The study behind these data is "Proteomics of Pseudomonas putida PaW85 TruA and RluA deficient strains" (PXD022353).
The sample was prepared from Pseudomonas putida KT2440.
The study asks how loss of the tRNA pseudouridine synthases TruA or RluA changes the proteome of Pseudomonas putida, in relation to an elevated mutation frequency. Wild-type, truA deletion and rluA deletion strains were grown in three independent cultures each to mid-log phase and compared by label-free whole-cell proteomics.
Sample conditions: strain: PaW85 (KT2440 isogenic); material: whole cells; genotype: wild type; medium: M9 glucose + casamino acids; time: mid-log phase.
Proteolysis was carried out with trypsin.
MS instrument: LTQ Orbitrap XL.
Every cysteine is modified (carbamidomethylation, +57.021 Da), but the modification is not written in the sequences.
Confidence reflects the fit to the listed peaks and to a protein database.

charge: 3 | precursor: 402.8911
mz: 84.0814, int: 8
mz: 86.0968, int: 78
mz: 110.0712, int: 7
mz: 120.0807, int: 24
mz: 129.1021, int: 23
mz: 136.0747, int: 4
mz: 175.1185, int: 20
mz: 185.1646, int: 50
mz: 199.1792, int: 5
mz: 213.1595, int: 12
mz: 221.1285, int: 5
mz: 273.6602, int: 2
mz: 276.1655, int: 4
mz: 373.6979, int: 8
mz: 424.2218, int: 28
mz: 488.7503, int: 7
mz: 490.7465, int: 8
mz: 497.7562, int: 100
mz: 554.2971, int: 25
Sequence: VLFTAESAGRR (prob. 0.99)
Calculated mass: 1205.6517 Da; Error: -0.2 ppm; Bond coverage: 6 of 10; From protein: Transcription-repair-coupling factor (mfd, Q88KZ1); Order not fixed by the main ion series: A5-E6, S7-R10
Explained peaks:
ion	m/z
immonium L/I	86.0968
immonium F	120.0807
y1	175.1185
a2	185.1646
b2	213.1595
y5^2	273.6602
y7^2	373.6979
y8^2	424.2218
y9-H2O^2	488.7503
y9^2	497.7562
y10^2	554.2971